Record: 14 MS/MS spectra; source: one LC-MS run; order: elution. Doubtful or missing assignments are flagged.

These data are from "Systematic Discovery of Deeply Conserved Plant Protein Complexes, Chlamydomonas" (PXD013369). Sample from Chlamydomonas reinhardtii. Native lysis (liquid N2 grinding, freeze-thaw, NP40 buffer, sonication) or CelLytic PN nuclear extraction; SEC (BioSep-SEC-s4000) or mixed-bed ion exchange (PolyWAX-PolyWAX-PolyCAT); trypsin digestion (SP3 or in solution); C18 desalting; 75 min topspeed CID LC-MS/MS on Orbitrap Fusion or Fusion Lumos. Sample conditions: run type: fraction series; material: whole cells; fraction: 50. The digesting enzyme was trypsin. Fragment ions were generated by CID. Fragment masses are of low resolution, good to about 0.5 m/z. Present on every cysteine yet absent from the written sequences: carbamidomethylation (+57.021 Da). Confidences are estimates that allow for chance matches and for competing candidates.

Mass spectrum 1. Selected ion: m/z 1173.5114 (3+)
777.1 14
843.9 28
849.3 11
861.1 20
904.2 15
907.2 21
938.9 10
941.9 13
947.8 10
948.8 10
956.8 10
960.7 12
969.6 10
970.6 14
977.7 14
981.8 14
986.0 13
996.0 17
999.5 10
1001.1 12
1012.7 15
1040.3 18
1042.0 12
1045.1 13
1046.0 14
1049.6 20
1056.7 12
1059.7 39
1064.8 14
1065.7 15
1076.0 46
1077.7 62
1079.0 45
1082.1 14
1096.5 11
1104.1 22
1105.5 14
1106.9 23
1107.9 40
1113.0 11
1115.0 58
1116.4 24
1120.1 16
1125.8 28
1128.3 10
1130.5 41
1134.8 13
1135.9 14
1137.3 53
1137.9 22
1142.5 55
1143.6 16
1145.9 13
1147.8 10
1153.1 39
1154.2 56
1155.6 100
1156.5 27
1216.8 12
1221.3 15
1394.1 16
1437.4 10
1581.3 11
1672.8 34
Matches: unassigned
Observed mass: 3517.512 Da

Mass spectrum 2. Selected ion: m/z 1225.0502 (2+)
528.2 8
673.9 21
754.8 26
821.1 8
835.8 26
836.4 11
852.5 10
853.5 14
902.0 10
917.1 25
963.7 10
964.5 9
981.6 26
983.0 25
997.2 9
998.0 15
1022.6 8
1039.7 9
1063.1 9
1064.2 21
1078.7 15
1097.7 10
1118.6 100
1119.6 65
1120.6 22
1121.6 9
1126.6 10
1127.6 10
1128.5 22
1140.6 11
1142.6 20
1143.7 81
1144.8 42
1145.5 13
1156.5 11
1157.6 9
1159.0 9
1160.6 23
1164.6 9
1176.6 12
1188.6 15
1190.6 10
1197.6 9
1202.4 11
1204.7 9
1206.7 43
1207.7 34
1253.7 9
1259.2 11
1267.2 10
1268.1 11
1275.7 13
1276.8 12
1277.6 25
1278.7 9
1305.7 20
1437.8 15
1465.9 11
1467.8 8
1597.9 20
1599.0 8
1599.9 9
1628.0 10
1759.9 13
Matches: unidentified
Observed mass: 2448.086 Da

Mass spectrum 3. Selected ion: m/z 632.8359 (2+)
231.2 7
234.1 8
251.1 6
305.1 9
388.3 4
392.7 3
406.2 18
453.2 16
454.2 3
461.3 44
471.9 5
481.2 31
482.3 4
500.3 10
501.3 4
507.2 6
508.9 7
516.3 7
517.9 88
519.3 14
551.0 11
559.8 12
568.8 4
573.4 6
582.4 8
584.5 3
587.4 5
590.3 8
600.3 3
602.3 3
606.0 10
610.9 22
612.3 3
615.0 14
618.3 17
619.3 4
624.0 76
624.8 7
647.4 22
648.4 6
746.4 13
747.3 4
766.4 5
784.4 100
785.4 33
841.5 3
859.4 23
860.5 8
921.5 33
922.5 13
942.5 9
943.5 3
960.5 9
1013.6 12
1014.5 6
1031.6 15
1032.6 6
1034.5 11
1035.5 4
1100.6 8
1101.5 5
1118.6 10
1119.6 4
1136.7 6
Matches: none found
Observed mass: 1263.657 Da

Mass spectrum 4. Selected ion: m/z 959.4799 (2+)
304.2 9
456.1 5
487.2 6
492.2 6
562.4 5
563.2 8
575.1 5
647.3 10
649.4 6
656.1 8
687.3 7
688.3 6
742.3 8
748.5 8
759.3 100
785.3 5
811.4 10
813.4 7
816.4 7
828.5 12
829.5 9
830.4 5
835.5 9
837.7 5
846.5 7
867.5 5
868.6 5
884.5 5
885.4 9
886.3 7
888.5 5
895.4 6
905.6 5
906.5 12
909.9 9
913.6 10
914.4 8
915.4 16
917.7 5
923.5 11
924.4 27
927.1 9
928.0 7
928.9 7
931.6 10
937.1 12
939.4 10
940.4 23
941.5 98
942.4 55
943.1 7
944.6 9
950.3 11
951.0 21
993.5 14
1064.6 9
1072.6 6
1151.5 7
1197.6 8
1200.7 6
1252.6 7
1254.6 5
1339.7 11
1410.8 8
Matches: {"LLAEYQQQQEQQQQR": "uncertain, 55%"}
Observed mass: 1916.945 Da
Explained peaks:
828.5  b7-H2O+
950.3  prec-H2O++
811.4  y12++
944.6  y7+
687.3  y5+
816.4  y6+
1072.6  y8+
1200.7  y9+
562.4  a5+

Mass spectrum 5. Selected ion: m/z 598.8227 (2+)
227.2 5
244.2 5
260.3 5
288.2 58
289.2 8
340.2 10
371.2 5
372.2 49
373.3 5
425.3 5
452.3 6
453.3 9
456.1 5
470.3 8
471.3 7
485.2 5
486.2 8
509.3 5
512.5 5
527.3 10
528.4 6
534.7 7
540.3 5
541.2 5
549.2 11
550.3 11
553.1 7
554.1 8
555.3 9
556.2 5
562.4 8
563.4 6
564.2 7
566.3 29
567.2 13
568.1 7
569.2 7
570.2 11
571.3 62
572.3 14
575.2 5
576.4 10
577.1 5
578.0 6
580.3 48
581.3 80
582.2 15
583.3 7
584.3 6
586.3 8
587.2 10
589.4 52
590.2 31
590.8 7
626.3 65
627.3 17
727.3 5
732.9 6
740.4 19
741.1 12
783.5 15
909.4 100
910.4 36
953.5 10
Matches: {"SRPGIDPADLR": "uncertain, 50%"}
Observed mass: 1195.631 Da
Explained peaks:
909.4  b9+
626.3  b6+
571.3  y5+
288.2  y2+
589.4  prec-H2O++
910.4  b9+ isotope
627.3  b6+ isotope
572.3  y5+ isotope
953.5  y9+
555.3  y10++
227.2  b2-NH3+
244.2  b2+

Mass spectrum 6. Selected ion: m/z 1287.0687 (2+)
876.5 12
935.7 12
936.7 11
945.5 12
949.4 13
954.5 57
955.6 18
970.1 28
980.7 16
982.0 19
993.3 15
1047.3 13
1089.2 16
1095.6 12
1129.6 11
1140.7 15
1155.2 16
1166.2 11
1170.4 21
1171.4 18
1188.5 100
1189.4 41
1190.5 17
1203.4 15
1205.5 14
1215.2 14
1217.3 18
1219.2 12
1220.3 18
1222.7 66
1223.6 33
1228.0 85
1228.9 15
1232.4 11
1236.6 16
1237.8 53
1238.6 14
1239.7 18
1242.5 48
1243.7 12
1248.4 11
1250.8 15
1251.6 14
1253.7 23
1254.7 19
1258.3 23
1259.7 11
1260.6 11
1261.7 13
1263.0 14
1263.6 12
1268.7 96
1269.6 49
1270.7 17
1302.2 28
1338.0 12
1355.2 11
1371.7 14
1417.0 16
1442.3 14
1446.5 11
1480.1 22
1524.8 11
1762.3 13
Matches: no confident match
Observed mass: 2572.123 Da

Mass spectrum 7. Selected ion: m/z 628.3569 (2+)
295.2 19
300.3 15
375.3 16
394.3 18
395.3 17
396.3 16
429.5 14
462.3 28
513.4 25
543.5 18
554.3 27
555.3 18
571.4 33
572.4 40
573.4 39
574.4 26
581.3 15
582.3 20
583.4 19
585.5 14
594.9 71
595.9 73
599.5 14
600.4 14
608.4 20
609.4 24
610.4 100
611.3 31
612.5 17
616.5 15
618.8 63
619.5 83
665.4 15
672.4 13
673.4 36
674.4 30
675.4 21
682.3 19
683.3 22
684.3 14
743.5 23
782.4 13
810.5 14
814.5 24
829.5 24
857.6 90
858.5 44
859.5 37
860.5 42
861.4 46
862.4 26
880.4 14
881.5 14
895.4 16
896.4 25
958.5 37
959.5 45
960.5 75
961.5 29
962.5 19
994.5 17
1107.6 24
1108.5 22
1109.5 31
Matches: no reliable match
Observed mass: 1254.699 Da

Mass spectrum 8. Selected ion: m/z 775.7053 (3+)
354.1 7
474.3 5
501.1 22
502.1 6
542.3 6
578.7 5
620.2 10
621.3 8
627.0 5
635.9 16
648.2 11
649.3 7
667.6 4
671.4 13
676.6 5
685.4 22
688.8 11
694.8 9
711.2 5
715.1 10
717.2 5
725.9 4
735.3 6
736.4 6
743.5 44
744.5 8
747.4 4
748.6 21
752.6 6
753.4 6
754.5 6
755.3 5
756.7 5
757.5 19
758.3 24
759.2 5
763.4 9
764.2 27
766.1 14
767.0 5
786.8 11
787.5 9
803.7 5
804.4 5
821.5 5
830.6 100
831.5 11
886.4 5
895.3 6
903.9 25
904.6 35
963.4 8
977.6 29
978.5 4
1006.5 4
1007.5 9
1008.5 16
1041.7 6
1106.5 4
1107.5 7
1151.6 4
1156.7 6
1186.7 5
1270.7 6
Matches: {"ENQM(ox)FSSGSANPDALELAATKK": "probable, 90%"}
Explained intensity: 47%
Observed mass: 2324.094 Da
Stretches of unproven order: E1-N2, P12-L17, A18-K22
Explained peaks:
830.6  y17++
743.5  y15++
904.6  b17++
977.6  y19++
903.9  y18++
501.1  b4-H2O+
635.9  y12++
671.4  y13++
786.8  y16++
648.2  b5-H2O+
715.1  y14++
694.8  y20+++
354.1  b3-H2O+
1270.7  y12+
1156.7  y11+
753.4  b6+

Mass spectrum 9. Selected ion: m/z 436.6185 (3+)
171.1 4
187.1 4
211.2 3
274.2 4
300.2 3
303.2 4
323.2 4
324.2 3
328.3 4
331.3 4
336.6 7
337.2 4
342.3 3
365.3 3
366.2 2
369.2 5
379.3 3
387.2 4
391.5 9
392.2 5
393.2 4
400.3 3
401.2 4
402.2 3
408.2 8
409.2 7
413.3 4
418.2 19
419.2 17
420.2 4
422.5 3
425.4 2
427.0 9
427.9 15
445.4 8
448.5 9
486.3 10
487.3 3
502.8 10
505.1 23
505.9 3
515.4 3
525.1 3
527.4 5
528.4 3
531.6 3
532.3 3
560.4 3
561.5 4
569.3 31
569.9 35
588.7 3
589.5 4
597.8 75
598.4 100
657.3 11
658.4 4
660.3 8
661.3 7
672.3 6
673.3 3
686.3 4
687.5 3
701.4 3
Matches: {"LGELLVRPALVK": "probable, 90%"}
Explained intensity: 28%
Observed mass: 1306.834 Da
Stretches of unproven order: L5-R7, P8-K12
Explained peaks:
597.8  y11++
569.3  y10++
505.1  y9++
448.5  y8++
391.5  b7++
527.4  y5+
171.1  b2+
300.2  b3+

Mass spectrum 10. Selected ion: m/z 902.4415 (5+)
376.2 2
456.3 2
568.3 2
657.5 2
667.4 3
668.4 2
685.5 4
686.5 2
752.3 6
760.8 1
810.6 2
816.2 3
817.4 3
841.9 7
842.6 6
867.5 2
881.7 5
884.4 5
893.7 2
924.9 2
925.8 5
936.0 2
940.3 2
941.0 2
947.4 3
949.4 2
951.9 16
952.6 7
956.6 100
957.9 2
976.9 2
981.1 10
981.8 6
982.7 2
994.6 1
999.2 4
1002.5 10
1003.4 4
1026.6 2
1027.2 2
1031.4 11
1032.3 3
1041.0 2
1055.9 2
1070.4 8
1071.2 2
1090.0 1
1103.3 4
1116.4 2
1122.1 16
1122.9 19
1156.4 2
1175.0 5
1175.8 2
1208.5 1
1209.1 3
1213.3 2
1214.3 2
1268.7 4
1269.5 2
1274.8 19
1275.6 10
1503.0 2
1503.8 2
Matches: no confident match
Observed mass: 4507.171 Da

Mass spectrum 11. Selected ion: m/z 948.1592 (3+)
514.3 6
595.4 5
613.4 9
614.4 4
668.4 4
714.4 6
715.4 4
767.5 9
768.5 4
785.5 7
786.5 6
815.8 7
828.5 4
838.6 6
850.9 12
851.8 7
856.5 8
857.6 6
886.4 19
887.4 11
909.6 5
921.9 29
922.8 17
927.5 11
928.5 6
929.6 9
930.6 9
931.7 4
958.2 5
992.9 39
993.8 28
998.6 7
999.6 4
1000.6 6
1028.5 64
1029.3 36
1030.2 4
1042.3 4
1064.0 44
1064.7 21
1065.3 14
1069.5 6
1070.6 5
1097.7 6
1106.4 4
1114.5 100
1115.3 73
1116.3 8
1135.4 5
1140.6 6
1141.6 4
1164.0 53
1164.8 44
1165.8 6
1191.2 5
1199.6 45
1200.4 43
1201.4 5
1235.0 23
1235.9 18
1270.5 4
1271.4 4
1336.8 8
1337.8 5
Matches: not identified
Observed mass: 2841.456 Da

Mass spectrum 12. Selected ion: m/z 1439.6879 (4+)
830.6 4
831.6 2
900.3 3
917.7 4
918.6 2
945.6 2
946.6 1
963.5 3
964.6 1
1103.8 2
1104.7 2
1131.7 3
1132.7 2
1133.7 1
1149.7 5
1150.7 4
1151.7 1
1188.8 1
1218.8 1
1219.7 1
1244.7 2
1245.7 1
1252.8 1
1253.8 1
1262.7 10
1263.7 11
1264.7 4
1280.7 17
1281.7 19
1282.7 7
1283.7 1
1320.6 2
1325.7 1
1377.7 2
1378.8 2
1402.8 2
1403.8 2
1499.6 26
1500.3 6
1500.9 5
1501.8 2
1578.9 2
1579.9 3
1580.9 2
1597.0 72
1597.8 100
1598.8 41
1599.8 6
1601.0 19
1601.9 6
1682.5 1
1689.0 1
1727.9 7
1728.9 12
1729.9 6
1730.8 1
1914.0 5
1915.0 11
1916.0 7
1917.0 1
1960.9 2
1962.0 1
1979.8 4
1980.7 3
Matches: unknown
Observed mass: 5754.722 Da

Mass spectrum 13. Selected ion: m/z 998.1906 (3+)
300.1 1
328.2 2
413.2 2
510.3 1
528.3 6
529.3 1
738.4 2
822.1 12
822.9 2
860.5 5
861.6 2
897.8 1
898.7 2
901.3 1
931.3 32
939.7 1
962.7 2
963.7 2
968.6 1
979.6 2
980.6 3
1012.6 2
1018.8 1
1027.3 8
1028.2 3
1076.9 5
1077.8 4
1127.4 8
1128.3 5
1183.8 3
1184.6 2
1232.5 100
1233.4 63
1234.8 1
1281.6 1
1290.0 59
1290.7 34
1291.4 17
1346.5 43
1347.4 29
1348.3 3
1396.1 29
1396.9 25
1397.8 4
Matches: unassigned
Observed mass: 2991.550 Da

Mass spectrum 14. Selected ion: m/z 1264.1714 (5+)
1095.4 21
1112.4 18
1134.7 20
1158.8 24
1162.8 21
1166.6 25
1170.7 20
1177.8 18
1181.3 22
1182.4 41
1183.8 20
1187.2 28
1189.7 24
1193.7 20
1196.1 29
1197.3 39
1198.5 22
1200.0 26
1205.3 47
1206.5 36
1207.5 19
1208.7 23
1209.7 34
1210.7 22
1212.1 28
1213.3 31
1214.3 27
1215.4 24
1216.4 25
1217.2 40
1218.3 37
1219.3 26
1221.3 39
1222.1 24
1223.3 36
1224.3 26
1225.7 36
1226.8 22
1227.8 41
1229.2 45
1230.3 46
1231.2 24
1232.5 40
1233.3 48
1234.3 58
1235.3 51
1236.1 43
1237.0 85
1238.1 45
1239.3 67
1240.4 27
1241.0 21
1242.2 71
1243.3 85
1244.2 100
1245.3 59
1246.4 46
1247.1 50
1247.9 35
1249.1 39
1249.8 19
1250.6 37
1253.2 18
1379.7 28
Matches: no confident match
Observed mass: 6315.821 Da